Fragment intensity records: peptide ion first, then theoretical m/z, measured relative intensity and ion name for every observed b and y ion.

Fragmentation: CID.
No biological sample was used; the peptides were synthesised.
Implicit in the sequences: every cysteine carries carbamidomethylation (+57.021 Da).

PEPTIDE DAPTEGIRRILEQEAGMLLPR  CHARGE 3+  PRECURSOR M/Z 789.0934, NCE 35
498.340 200 y4
676.370 600 b12²⁺
686.402 400 y6
757.439 800 y7
763.430 200 y13²⁺
804.921 200 b14²⁺
886.482 200 y8
934.470 400 b17²⁺
991.012 600 b18²⁺
1014.540 600 y9
1047.554 999 b19²⁺

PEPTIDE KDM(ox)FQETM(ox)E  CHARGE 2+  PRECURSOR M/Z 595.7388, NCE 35
244.129 10 b2
295.096 210 y2
391.165 60 b3
396.144 280 y3
398.171 30 b6²⁺
448.695 40 b7²⁺
522.212 999 b8²⁺
525.186 190 y4
538.233 180 b4
653.245 110 y5
666.292 390 b5
795.334 440 b6
800.313 90 y6
896.382 380 b7
947.349 20 y7
1043.417 330 b8
1062.375 190 y8

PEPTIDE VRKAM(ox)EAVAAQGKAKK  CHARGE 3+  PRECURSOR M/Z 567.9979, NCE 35
256.177 26 b2
346.245 26 y3
366.197 51 b6²⁺
401.716 205 b7²⁺
451.250 256 b8²⁺
474.340 51 y4
486.768 205 b9²⁺
522.287 102 b10²⁺
531.361 154 y5
550.825 77 y11²⁺
586.316 51 b11²⁺
602.344 26 b5
624.342 26 y12²⁺
659.420 77 y6
659.861 26 y13²⁺
678.874 154 b13²⁺
714.393 282 b14²⁺
723.909 51 y14²⁺
730.457 205 y7
731.387 128 b6
778.440 999 b15²⁺
801.494 307 y8
802.424 205 b7
900.562 102 y9
901.492 102 b8
972.530 26 b9

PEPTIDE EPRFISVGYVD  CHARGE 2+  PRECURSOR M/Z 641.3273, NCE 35
233.113 140 y2
383.204 20 b3
396.177 40 y3
453.198 160 y4
525.274 220 b9²⁺
528.280 40 y9²⁺
530.272 60 b4
552.266 240 y5
574.809 999 b10²⁺
576.806 80 y10²⁺
730.388 60 b6
752.383 30 y7
829.457 230 b7
886.478 80 b8
899.451 30 y8
1049.542 270 b9

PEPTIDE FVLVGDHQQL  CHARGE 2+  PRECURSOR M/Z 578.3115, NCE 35
247.144 250 b2
260.160 50 y2
360.228 230 b3
448.735 20 b8²⁺
455.243 150 y8²⁺
459.297 170 b4
504.777 80 y9²⁺
512.764 999 b9²⁺
516.318 30 b5
525.278 50 y4
631.345 20 b6
640.305 60 y5
697.326 450 y6
768.404 20 b7
796.395 260 y7
896.462 60 b8
909.479 420 y8
1024.521 40 b9

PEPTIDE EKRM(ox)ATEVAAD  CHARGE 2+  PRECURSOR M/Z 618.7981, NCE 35
205.082 20 y2
276.119 20 y3
316.663 10 b5²⁺
375.187 30 y4
414.246 20 b3
431.708 50 b7²⁺
481.242 262 b8²⁺
490.229 40 y9²⁺
504.230 30 y5
516.761 605 b9²⁺
552.279 999 b10²⁺
554.277 111 y10²⁺
561.281 202 b4
605.278 20 y6
632.318 30 b5
676.315 10 y7
733.366 30 b6
862.409 101 b7
961.477 141 b8
979.451 40 y9
1032.514 30 b9

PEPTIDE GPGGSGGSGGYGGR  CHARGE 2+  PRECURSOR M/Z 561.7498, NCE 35
175.119 30 y1
212.103 60 b3
232.140 30 y2
269.124 130 b4
289.162 110 y3
327.154 20 y7²⁺
356.156 120 b5
384.175 10 y9²⁺
413.178 80 b6
427.691 50 y10²⁺
452.225 160 y4
456.202 60 y11²⁺
470.199 100 b7
484.713 130 y12²⁺
509.247 200 y5
533.239 460 y13²⁺
566.268 70 y6
653.300 300 y7
671.274 20 b10
710.322 440 y8
767.343 999 y9
834.338 30 b11
854.375 390 y10
891.359 20 b12
911.397 190 y11
948.381 20 b13
968.418 370 y12

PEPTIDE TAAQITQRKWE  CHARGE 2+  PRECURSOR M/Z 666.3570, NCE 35
244.129 50 b3
334.140 110 y2
372.188 70 b4
424.225 10 y6²⁺
435.743 20 b8²⁺
462.235 60 y3
480.767 50 y7²⁺
485.272 110 b5
499.791 120 b9²⁺
544.796 130 y8²⁺
580.315 559 y9²⁺
586.320 70 b6
592.830 999 b10²⁺
615.833 80 y10²⁺
618.336 200 y4
746.394 110 y5
847.442 599 y6
870.479 130 b8
960.526 240 y7
998.574 450 b9
1088.585 60 y8
1159.622 20 y9

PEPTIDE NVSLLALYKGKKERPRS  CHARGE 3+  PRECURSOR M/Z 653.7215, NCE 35
214.119 20 b2
479.283 40 y8²⁺
515.305 10 y4
543.331 20 y9²⁺
624.862 90 y10²⁺
644.347 20 y5
681.404 40 y11²⁺
716.923 100 y12²⁺
773.465 190 y13²⁺
830.007 70 y14²⁺
873.523 999 y15²⁺
923.057 10 y16²⁺